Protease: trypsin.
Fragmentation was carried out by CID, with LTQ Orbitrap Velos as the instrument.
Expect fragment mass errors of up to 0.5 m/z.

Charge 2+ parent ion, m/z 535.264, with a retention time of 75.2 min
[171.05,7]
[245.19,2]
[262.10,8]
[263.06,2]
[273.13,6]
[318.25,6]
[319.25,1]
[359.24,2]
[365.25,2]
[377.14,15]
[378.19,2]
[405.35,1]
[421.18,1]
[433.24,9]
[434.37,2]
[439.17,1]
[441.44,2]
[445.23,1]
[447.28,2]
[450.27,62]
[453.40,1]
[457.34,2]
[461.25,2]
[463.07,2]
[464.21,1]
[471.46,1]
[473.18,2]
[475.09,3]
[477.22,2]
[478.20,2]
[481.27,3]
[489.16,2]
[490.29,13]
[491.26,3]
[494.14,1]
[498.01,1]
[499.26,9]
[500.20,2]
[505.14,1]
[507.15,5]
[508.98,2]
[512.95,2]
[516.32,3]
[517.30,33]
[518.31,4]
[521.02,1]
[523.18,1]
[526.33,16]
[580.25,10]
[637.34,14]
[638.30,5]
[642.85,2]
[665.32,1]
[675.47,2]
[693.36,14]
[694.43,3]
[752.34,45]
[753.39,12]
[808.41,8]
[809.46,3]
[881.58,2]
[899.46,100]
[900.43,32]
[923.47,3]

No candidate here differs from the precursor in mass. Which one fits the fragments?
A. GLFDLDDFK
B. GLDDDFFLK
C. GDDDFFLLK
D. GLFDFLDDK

Option D, GLFDFLDDK. The number of matched b and y ions is 12 for A, 6 for B, 2 for C and 16 for D.

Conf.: very high, 99%
Fragment assignments: 262.10 y2 | 377.14 y3 | 490.29 y4 | 637.34 y5 | 752.34 y6 | 899.46 y7 | 450.27 y7++ | 171.05 b2 | 318.25 b3 | 433.24 b4 | 580.25 b5 | 693.36 b6 | 808.41 b7 | 923.47 b8 | 245.19 y2-NH3 | 526.33 prec-H2O++ | 378.19 y3 iso1 | 434.37 b4 iso1 | 491.26 y4 iso1 | 638.30 y5 iso1 | 694.43 b6 iso1 | 753.39 y6 iso1 | 809.46 b7 iso1 | 900.43 y7 iso1